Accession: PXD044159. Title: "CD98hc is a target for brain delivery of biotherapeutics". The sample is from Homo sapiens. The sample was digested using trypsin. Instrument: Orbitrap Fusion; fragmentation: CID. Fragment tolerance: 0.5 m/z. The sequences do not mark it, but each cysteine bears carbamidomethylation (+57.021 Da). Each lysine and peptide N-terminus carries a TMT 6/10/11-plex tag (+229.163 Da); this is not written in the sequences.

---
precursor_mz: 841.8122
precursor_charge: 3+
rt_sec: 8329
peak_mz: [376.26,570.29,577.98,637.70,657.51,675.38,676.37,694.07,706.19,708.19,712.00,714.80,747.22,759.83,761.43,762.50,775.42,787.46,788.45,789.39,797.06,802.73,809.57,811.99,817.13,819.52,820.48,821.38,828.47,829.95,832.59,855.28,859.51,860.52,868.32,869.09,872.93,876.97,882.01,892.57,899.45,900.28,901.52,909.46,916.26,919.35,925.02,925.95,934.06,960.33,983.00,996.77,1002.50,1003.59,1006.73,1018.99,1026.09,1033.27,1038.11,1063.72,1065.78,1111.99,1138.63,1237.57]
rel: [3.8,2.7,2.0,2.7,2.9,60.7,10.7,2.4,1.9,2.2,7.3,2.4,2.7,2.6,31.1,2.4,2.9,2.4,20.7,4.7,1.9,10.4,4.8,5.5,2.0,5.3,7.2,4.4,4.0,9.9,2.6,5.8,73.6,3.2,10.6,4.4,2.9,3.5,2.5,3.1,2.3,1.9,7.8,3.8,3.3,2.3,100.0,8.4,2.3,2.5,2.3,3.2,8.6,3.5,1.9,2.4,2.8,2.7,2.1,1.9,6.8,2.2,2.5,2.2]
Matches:
- GAPDPVQDEVQGVTLLPTTK 90%
PTMs: only the fixed ones
Chemical formula: C106[13C]8H189N25[15N]2O36
Calculated monoisotopic mass: 2522.3998 Da
Mass error: +5.9 ppm
Intensity explained: 69%
Cleavages seen: 8 of 19
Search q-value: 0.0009
From protein: Signal-induced proliferation-associated protein 1 (SIPA1, Q96FS4)
Taxon: Homo sapiens
Neutral mass: 2522.415 Da
Residues whose order the peaks leave open: G1-D4, P5-E9, Q11-V13, P17-T19
Ions assigned: 376.26 y1 | 570.29 b4 | 675.38 y4 | 676.37 y4 13C | 761.43 b13^2 | 788.45 y5 | 789.39 y5 13C | 802.73 b14-18^2 | 811.99 b14^2 | 859.51 b15-18^2 | 868.32 b15^2 | 901.52 y6 | 925.02 b16^2 | 1002.50 y7 | 1003.59 y7 13C | 1138.63 b9 | 1237.57 b10